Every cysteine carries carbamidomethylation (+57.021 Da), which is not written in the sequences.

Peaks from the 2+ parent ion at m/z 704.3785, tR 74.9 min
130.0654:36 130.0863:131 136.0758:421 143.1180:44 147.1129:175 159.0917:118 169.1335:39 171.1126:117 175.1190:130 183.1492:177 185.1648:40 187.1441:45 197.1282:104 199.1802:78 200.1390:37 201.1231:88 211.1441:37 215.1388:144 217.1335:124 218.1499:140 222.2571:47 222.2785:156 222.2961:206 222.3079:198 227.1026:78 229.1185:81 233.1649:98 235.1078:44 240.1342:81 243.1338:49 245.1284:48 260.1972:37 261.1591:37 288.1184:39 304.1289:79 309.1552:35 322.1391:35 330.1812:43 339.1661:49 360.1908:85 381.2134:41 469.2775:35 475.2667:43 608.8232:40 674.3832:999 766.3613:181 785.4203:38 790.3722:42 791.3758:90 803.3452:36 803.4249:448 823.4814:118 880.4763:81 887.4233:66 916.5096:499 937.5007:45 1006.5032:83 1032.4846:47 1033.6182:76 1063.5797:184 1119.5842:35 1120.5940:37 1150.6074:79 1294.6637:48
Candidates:
- LGSSFLEPSLTTR (0.99)
Molecular formula: C62H102N16O21
Calculated mass: 1406.7405 Da
Mass error: +1.4 ppm
Intensity explained: 40%
Cleavages seen: 8 of 12
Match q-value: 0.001
Protein's organism: Cajanus cajan
Order not fixed by the main ion series: P8-T12
Peak annotations: y(1) 175.1190, y(6) 674.3832, y(7) 803.4249, y(8) 916.5096, y(9) 1063.5797, y(10) 1150.6074, y(12) 1294.6637, b(2) 171.1126, y(3)-NH3 360.1908, y(7)-H2O 785.4203, b(3)-H2O 240.1342, a(2) 143.1180, internal-SSF-H2O 304.1289, internal-SSF 322.1391

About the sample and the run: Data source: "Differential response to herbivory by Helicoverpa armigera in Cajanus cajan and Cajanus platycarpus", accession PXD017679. The sample derives from Cajanus cajan. Leaf protein extraction, FASP digestion with trypsin, C18 stage-tip cleanup, LC-MS/MS on Q Exactive HF. Digestion: trypsin. Instrument | Q Exactive HF.